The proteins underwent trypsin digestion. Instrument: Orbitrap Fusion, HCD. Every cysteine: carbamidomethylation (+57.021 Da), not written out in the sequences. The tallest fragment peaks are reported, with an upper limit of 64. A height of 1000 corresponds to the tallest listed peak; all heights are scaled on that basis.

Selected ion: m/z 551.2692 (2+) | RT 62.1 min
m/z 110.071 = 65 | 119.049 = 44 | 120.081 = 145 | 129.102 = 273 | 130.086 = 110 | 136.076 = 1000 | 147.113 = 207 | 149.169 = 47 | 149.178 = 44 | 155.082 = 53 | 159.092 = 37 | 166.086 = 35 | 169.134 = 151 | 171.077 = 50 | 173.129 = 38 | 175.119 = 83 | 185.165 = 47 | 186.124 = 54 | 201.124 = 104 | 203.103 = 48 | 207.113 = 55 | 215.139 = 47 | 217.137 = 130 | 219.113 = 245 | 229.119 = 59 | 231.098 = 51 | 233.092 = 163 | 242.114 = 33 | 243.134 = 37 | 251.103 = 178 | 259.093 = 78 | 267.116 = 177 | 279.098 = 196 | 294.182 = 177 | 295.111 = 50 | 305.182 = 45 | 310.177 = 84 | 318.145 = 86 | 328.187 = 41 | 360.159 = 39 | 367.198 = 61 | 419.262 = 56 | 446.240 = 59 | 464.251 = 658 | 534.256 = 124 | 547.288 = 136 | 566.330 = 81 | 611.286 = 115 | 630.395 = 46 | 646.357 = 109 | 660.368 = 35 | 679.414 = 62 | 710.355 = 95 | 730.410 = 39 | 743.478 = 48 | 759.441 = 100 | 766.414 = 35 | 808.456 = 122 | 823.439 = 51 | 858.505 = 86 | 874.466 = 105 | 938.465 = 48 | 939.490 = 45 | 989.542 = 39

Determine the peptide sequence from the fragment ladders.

Given a precursor m/z of 551.2692 and a charge of 2+, the neutral mass equals 1100.524 Da.

Reading from the C-terminal end, the y series starts at water plus a proton (19.018):
y1 147.113: +128.095 = K
y2 310.177: +163.064 = Y
y3 367.198: +57.021 = G
y4 464.251: +97.053 = P
y5 611.286: +147.035 = M(+15.99)
y6 710.355: +99.069 = V
y7 823.439: +113.084 = L/I
y8 938.465: +115.026 = D
Last y -> MH+ (whole peptide): 163.07 = Y

Matched peptide: YDIVM[+15.9949]PGYK. Calculated mass: 1100.521 Da. Telling L from I takes more than these masses.

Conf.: firm, 99%
Fragment ions:
y(1)-H2O 129.102
y(1)-NH3 130.086
imm Y 136.076
y(1) 147.113
PG internal 155.082
DI-CO internal 201.124
DI internal 229.119
a(2) 251.103
b(2) 279.098
y(2) 310.177
PGY internal 318.145
DIV internal 328.187
y(3) 367.198
y(4)-H2O 446.240
y(4) 464.251
y(5)-CH4SO 547.288
y(5) 611.286
y(6)-CH4SO 646.357
y(6) 710.355
y(7)-CH4SO 759.441
y(7) 823.439
y(8)-CH4SO 874.466
y(8) 938.465